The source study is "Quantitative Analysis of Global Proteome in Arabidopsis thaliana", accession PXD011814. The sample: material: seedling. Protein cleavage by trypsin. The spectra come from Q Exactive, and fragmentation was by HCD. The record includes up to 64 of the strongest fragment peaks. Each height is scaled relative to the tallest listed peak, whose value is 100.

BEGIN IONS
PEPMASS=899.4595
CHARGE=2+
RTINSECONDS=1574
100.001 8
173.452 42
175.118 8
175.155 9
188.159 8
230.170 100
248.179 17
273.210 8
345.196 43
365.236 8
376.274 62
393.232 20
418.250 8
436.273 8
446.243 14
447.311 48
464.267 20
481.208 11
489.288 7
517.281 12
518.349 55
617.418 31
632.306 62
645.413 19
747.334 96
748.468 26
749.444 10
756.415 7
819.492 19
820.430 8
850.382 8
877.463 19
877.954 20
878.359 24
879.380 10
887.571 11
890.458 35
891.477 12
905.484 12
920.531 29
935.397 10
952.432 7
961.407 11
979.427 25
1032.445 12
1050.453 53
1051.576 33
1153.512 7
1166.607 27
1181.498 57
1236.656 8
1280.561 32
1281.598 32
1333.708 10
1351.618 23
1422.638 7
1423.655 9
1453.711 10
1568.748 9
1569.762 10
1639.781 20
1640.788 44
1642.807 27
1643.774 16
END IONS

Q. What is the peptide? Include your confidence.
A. [TMT6plex]-DTADDMTAMVAAK[TMT6plex]
How sure: 0.99
Next best: none close

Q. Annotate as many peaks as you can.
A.
376.27 y1
447.31 y2
518.35 y3
617.42 y4
748.47 y5
819.49 y6
920.53 y7
1051.58 y8
1166.61 y9
1453.71 y12
345.20 b1
446.24 b2
517.28 b3
632.31 b4
747.33 b5
878.36 b6
979.43 b7
1050.45 b8
1181.50 b9
1280.56 b10
1351.62 b11
1422.64 b12
961.41 b7-H2O
1032.45 b8-H2O
418.25 a2
489.29 a3
850.38 a6
890.46 prec-H2O++
230.17 intact tag

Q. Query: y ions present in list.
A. y1, y2, y3, y4, y5, y6, y7, y8, y9 and y12.

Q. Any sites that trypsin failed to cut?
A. No missed sites.

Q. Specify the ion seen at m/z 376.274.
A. The ion y1 gives the peak at m/z 376.274; it corresponds to the last residue (K), charge 1+.

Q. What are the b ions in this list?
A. b1, b2, b3, b4, b5, b6, b7, b8, b9, b10, b11 and b12.